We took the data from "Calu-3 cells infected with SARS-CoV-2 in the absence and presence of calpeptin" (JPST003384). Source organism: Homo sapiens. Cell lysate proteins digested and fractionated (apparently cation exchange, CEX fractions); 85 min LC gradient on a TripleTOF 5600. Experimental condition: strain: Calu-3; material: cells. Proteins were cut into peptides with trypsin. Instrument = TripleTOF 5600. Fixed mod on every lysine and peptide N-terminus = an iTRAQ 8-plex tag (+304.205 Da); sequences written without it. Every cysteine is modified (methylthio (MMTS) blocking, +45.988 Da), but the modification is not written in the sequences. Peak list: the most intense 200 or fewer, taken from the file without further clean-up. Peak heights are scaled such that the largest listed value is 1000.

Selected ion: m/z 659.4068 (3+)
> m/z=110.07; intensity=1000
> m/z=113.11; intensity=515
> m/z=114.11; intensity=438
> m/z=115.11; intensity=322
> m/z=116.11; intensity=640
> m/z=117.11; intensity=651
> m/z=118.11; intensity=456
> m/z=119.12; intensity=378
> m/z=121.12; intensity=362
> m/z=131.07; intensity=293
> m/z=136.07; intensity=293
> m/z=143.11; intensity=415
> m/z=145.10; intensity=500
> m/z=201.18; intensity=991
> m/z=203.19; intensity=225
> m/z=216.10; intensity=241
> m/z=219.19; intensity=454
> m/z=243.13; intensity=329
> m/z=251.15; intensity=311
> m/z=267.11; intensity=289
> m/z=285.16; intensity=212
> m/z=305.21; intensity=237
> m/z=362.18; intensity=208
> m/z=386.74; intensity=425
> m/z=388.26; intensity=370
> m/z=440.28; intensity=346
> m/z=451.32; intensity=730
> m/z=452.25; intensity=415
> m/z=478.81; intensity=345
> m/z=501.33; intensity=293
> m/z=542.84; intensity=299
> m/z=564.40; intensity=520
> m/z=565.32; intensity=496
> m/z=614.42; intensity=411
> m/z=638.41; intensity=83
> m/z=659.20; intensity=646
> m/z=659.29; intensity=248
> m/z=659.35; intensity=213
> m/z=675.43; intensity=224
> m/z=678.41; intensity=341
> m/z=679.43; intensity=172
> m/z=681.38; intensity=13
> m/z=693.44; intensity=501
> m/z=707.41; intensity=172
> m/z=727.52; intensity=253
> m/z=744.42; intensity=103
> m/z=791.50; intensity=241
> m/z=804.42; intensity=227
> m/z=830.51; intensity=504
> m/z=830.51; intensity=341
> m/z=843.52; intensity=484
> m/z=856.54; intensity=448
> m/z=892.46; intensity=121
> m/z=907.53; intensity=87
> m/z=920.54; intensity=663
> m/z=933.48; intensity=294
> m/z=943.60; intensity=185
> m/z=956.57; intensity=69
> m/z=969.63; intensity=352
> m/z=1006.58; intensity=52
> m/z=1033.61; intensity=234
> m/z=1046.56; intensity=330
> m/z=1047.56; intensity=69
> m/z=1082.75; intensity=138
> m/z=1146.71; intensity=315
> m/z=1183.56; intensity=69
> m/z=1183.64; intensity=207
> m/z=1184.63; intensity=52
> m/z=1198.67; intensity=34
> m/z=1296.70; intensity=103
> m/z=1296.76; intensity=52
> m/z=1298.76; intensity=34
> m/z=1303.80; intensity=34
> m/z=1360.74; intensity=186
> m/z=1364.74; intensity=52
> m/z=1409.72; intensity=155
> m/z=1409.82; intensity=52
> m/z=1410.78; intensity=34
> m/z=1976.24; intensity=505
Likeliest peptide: M(ox)LLLEILHEIK - 99%
Chemical formula: C77[13C]14H158N20[15N]2O23S
Explained intensity: 45%
Bonds covered: 10 of 10
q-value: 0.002
Source protein: ERO1-like protein alpha (ERO1A, Q96HE7)
Location: 342-352
Organism: Homo sapiens
Neutral mass: 1975.199 Da
Interpreted peaks:
imm H 110.07
reporter ion 113.11
reporter ion 114.11
reporter ion 115.11
reporter ion 116.11
reporter ion 117.11
reporter ion 118.11
reporter ion 119.12
reporter ion 121.12
intact tag 305.21
y1 451.32
b1 452.25
y2 564.40
b2 565.32
y3-H2O 675.43
b3 678.41
y3 693.44
b4 791.50
y4 830.51
b5-CH4SO 856.54
b5 920.54
y5 943.60
b6 1033.61
b7 1146.71